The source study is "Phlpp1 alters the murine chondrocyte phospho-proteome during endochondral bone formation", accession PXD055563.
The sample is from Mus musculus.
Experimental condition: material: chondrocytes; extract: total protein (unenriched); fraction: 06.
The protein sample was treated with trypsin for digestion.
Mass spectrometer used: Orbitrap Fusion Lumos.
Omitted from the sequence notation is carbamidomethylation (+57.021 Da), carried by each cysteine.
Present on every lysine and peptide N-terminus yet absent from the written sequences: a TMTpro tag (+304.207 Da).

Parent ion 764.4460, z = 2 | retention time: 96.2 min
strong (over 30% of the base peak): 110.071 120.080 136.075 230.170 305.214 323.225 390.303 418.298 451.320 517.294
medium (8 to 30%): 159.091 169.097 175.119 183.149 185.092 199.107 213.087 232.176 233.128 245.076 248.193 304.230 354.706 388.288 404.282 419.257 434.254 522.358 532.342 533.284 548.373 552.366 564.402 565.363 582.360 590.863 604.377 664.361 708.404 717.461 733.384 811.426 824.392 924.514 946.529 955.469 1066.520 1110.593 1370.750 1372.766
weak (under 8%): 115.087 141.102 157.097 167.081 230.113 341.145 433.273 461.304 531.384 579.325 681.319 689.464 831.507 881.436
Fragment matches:
451.32: y1+
582.36: y2+
811.43: y4+
924.51: y5+
1110.59: y6+
418.30: b1+
604.38: b2+
717.46: b3+
831.51: b4+
946.53: b5+
390.30: a1+
689.46: a3+
159.09: Imm-W
305.21: intact tag
Proposed sequence: IWINDMK
Assignment confidence: very strong
Modifications: only the fixed ones; Calculated monoisotopic mass: 1526.8776 Da; Precursor error: -0.1 ppm; Bond coverage: 6 of 6; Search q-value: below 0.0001; Protein match: Protein strawberry notch homolog 1 (Sbno1, Q689Z5); Taxon: Mus musculus; Observed mass: 1526.877 Da; Order not fixed by the main ion series: none